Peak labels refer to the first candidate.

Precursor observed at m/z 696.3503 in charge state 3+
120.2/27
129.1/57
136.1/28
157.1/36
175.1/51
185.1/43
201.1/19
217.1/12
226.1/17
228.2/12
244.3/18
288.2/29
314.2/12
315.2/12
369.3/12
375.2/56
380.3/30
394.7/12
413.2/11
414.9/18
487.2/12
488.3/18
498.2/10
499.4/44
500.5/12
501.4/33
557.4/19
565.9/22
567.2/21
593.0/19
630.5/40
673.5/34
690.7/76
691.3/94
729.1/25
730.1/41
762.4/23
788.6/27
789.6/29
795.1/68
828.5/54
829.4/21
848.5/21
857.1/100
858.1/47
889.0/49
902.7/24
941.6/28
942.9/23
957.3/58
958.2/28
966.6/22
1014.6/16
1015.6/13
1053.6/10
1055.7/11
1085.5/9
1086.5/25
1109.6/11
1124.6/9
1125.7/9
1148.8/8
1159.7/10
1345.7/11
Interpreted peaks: b14++ = 857.1 | parent-H2O+++ = 690.7 | y13++ = 795.1 | b16++ or b8 = 957.3 | a1 = 129.1 | y3 = 375.2 | b7 = 828.5 | y1 = 175.1 | b4 = 499.4 | y12++ = 730.1 | y10++ = 630.5 | y1-H2O = 157.1 | y8++ = 501.4 | y6++ = 380.3 | y2 = 288.2 | b9 = 1086.5 | y9++ = 565.9 | b7 iso1 = 829.4 | b7++ or y10-H2O+++ = 414.9 | b4 iso1 = 500.5
Sequence: RQVDEAEEEIERLDSLR (0.99)
Mods: none
Elemental formula: C85H143N27O34
Theoretical neutral mass: 2086.0291 Da
Precursor mass error: -0.0 ppm
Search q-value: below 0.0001
Taxon: Mus musculus

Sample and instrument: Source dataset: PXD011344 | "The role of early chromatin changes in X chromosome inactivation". The biological source of the sample is Mus musculus. The sample: strain: TX1072 female embryonic stem cell line or derived clone; material: embryonic stem cell nuclear extract; extract: anti-FLAG immunoprecipitation, on-bead digest. Enzyme: trypsin. Fragment spectra were generated by HCD and measured on Orbitrap Fusion. The fragment scans are low resolution (about ±0.5 m/z).